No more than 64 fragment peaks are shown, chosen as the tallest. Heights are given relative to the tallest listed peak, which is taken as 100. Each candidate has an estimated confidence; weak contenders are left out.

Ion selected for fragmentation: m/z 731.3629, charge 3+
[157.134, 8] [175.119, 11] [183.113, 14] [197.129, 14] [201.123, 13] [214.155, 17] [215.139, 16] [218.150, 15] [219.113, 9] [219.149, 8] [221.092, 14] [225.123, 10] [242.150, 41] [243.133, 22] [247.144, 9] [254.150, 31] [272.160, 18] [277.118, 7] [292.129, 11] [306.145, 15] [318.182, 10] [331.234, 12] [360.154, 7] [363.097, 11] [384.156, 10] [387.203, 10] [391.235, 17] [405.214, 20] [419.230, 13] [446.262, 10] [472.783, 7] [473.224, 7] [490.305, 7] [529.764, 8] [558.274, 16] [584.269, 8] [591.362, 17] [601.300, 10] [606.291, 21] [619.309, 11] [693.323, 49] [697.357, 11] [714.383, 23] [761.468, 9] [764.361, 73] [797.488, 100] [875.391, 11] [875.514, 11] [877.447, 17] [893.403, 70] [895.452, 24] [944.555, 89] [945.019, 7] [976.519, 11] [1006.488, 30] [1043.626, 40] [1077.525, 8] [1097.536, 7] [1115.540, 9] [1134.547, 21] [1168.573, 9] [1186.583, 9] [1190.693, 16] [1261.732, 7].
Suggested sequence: QIFETIYYGALEASC[+57.0215]DLAK, confident, 99%
Mods: carbamidomethylation on C15
Molecular formula: C99H150N22O32S
Calculated mass: 2191.0507 Da
Precursor error: +7.4 ppm
Explained intensity: 54%
Bonds covered: 13 of 18
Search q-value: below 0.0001
Protein: Ribonucleoside-diphosphate reductase large subunit (RRM1, P23921)
Taxon: Homo sapiens
Order not fixed by the main ion series: Q1-I2, F3-T5, I6-Y7, A18-K19
Annotation: 197.129 = int. TI-H2O, 201.123 = y2-NH3, 214.155 = a2, 215.139 = int. TI, 218.150 = y2, 221.092 = int. YG, 225.123 = b2-NH3, 242.150 = b2, 243.133 = int. LE, 277.118 = int. FE, 292.129 = int. YGA, 331.234 = y3, 363.097 = int. SC[+57.0215]D, 384.156 = int. YYG, 405.214 = int. YGAL, 446.262 = y4, 601.300 = b5-H2O, 606.291 = y5, 619.309 = b5, 693.323 = y6, 714.383 = b6-H2O, 764.361 = y7, 875.391 = y8-H2O, 877.447 = b7-H2O, 893.403 = y8, 895.452 = b7, 1006.488 = y9, 1077.525 = y10, 1097.536 = b9-H2O, 1115.540 = b9, 1134.547 = y11, 1168.573 = b10-H2O, 1186.583 = b10

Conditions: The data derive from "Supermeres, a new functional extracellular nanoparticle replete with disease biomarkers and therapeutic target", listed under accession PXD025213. In terms of species, the sample is from Homo sapiens. Extracellular nanoparticles (small extracellular vesicles, non-vesicular fractions, exomeres and supermeres) were isolated from DiFi colorectal cancer cells by sequential ultracentrifugation and iodixanol gradients. Their proteomes were compared by LC-MS/MS to define the protein content of supermeres. The peptides result from digestion with trypsin. Fragmentation by HCD; spectra measured on Q Exactive Plus.